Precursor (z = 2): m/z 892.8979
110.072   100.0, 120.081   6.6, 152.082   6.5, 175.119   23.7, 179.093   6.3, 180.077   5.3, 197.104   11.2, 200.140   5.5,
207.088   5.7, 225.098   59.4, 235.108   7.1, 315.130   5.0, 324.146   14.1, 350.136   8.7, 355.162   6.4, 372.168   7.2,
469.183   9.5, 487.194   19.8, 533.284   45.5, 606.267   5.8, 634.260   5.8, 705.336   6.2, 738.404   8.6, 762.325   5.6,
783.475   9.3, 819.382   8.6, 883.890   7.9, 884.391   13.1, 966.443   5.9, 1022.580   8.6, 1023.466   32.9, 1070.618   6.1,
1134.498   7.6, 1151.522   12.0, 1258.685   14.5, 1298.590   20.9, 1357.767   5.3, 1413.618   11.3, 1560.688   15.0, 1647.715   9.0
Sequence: HSFDFQGFNGDWTAR (99%)
Molecular formula: C81H105N23O24; Bonds covered: 11 of 14; Protein: Ammonium transporter Rh type C (RHCG, Q9UBD6); Protein positions: 374-388; Residues the ladder does not order: G10-D11, W12-A14
Peak identities:
* 110.072 = immonium H
* 120.081 = immonium F
* 175.119 = y1+
* 197.104 = a2+
* 207.088 = b2-H2O+
* 225.098 = b2+
* 235.108 = int SF
* 350.136 = int SFD
* 372.168 = b3+
* 469.183 = b4-H2O+
* 487.194 = b4+
* 533.284 = y4+
* 606.267 = a5+
* 634.260 = b5+
* 705.336 = y6+
* 762.325 = b6+
* 819.382 = y7+
* 883.890 = precursor-H2O++
* 884.391 = precursor-H2O++ 13C
* 966.443 = y8+
* 1023.466 = y9+
* 1134.498 = y10-NH3+
* 1151.522 = y10+
* 1298.590 = y11+
* 1413.618 = y12+
* 1560.688 = y13+
* 1647.715 = y14+

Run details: The sample was taken from Homo sapiens. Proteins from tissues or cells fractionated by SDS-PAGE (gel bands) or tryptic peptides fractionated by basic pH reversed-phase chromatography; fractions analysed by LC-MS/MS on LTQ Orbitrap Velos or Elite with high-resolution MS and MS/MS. Sample conditions: clinical group: histologically normal; time: adult; material: kidney; extract: basic reversed-phase peptide fractionation; method: basic reversed-phase fractionation, LTQ Orbitrap Velos; fraction: 16. Precursors were fragmented using HCD.